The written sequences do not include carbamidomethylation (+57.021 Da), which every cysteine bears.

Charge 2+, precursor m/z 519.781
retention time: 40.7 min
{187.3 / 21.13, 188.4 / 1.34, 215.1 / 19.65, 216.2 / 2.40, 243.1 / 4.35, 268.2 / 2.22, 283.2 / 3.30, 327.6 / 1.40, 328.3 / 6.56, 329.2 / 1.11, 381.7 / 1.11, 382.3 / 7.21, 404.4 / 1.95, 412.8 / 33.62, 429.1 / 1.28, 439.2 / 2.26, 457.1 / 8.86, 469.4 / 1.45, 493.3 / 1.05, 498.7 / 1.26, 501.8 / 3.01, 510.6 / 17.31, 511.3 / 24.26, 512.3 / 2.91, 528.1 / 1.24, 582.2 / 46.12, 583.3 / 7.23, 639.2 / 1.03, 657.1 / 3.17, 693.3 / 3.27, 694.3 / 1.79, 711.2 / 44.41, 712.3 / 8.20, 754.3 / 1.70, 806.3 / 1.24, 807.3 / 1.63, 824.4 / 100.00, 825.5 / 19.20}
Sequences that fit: {"TLLEAENSR(+6.02)": 0.99}
Elemental formula: C36[13C]6H73N13O17 | Explained intensity: 85% | Cleavages seen: 5 of 8 | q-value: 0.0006 | Protein: Nestin (Nes, Q6P5H2) | Order taken from the database: T1-L2, A5-E6, S8-R9
Assignments: 187.3 a2, 215.1 b2, 268.2 y2, 328.3 b3, 382.3 y3, 412.8 y7^2+, 439.2 b4-H2O, 457.1 b4, 510.6 p-H2O^2+, 582.2 y5, 583.3 y5 isotope, 657.1 b6, 693.3 y6-H2O, 711.2 y6, 712.3 y6 isotope, 824.4 y7, 825.5 y7 isotope

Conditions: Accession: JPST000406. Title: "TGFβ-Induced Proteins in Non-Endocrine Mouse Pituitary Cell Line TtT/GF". Material from Mus musculus was analysed. Sample conditions: strain: TtT/GF; material: cultured cells; silac mix: vehicle (light) and TGFβ (heavy); fraction: fraction 4. Digestion was done with trypsin. MS instrument: LTQ Orbitrap. Low-resolution MS/MS; allow 0.5 m/z on fragment masses.